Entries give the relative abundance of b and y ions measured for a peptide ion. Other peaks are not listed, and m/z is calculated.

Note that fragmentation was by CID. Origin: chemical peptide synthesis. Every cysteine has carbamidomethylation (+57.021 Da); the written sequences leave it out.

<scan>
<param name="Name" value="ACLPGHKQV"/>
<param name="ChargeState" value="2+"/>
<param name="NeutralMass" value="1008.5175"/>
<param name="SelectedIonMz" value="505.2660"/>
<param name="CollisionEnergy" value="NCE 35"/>
<mz>665.373 232.075 778.457 446.727 345.159 764.387 469.747 389.732 636.292 374.240 568.320 246.145 333.190 442.212 382.697 511.299 256.153 318.650 892.446 499.233 284.664 938.488</mz>
<intensity>999 316 231 181 169 144 85 83 81 69 36 36 28 14 13 12 5 3 2 2 2 1</intensity>
<assignment>"y6" "b2" "y7" "b8++" "b3" "b7" "y8++" "y7++" "b6" "y3" "y5" "y2" "y6++" "b4" "b7++" "y4" "y4++" "b6++" "b8" "b5" "y5++" "y8"</assignment>
</scan>

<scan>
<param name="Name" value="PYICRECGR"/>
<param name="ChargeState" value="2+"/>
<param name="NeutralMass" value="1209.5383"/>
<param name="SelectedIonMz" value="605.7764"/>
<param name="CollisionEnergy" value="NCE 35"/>
<mz>819.382 392.171 261.110 261.123 557.250 475.718 521.214 1036.434 690.339 374.207 518.721 534.238 419.176 490.210 837.345 410.195 677.315 950.430 175.119 232.140 979.412 339.161 1113.493</mz>
<intensity>999 932 710 710 658 612 579 454 219 182 177 174 162 141 137 134 121 116 95 84 58 44 24</intensity>
<assignment>"b6" "y3" "y4++" "b2" "y8++" "y7++" "y4" "b8" "b5" "b3" "b8++" "b4" "y6++" "b7++" "y6" "b6++" "y5" "y7" "y1" "y2" "b7" "y5++" "y8"</assignment>
</scan>

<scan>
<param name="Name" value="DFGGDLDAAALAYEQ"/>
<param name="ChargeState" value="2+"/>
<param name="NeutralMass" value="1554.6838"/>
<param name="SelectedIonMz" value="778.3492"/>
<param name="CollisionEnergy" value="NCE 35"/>
<mz>1046.479 1117.516 933.395 862.358 694.341 510.219 623.304 439.182 1409.622 1280.579 720.284 765.378 791.321 605.257 951.442 1293.596 836.415 1179.553 276.119 492.173 377.146 1064.526 263.103 320.124 1236.574 1440.664</mz>
<intensity>999 832 563 543 376 374 369 293 272 243 220 210 170 147 104 79 78 70 70 46 38 25 18 7 7 4</intensity>
<assignment>"b11" "b12" "b10" "b9" "y6" "y4" "y5" "y3" "b14" "b13" "b7" "y7" "b8" "b6" "y9" "y13" "y8" "y11" "y2" "b5" "b4" "y10" "b2" "b3" "y12" "y14"</assignment>
</scan>

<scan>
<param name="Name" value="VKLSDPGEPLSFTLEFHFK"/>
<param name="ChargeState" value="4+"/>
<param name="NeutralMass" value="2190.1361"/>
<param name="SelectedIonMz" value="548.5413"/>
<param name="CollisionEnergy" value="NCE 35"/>
<mz>683.364 455.912 413.719 826.430 747.885 578.295 578.309 776.396 698.030 824.922 655.332 697.388 349.198 543.314 634.837 534.779 588.626 707.351 228.171 428.287 272.160 320.687 462.245 518.787 635.838 294.181 461.245 820.435 498.926 921.483 341.255 640.366 633.328 562.303 431.240 410.721 289.658 686.361 742.903 423.561 1155.583 1068.551 385.866 923.483 807.425 274.150 216.124 925.952 882.436 307.832 171.131 949.488 880.959 236.455 982.494 1046.541</mz>
<intensity>999 634 281 134 56 51 51 50 36 34 32 30 29 27 26 25 17 14 13 13 12 11 10 9 9 8 8 7 5 5 5 5 4 4 4 4 4 4 3 2 2 2 1 1 1 1 1 1 1 1 1 1 1 1 1 1</intensity>
<assignment>"y11++" "y11+++" "b8++" "b8" "y12++" "y9++" "y4" "y13++" "y18+++" "y14++" "y17+++" "b7" "b7++" "b5" "y10++" "y8++" "y15+++" "y5" "b2" "b4" "b5++" "b6++" "b9++" "b10++" "b12++" "y2" "y7++" "y6" "y12+++" "y7" "b3" "b6" "b17+++" "b11++" "y3" "y6++" "y4++" "b13++" "b14++" "y10+++" "y9" "y8" "y9+++" "b9" "b15++" "y6+++" "y3++" "y16++" "y15++" "y7+++" "b3++" "b17++" "b16++" "y5+++" "y17++" "y18++"</assignment>
</scan>

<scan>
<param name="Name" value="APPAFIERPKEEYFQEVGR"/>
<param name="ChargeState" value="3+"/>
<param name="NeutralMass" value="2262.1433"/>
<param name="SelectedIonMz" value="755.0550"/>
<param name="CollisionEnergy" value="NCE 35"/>
<mz>963.989 726.382 890.455 769.392 691.341 833.913 683.362 588.310 882.483 484.255 597.340 898.442 902.457 838.428 1045.023 1027.484 337.187 331.209 618.840 979.536 1096.560 554.319 514.246 578.767 1107.631 460.251 266.150 294.659 1381.675 1156.527 232.140 368.193 490.272 764.893 1284.622 1365.716 1528.779 1236.674</mz>
<intensity>999 791 693 419 383 238 189 161 154 154 151 140 139 130 113 105 92 90 85 83 81 75 68 64 53 53 52 51 50 48 25 23 17 17 11 4 4 3</intensity>
<assignment>"y15++" "b7" "y14++" "y12++" "y11++" "y13++" "b12++" "y5" "b8" "b5" "b6" "y7" "b15++" "b14++" "b18++" "y8" "b4" "y3" "b11++" "b9" "y18++" "b10++" "y8++" "y9++" "b10" "y4" "b3" "y5++" "y11" "y9" "y2" "y6++" "b9++" "b13++" "y10" "b12" "b13" "b11"</assignment>
</scan>

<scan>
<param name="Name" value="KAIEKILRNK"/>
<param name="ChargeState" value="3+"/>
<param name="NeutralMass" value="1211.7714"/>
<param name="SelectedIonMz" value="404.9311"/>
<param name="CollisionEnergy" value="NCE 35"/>
<mz>542.846 507.327 322.216 530.341 386.264 643.425 570.361 450.785 442.266 417.257 313.223 265.674 342.226 476.819 147.113 261.156 771.520 157.115 200.139 900.562 683.445 285.684 209.132 796.529 221.637 131.081</mz>
<intensity>999 237 188 136 104 48 48 42 39 33 21 19 18 13 10 8 8 7 5 4 3 2 1 1 1 1</intensity>
<assignment>"y9++" "y8++" "y5++" "y4" "y6++" "y5" "b5" "y7++" "b4" "y3" "b3" "y4++" "b6++" "b8++" "y1" "y2" "y6" "b3++" "b2" "y7" "b6" "b5++" "y3++" "b7" "b4++" "y2++"</assignment>
</scan>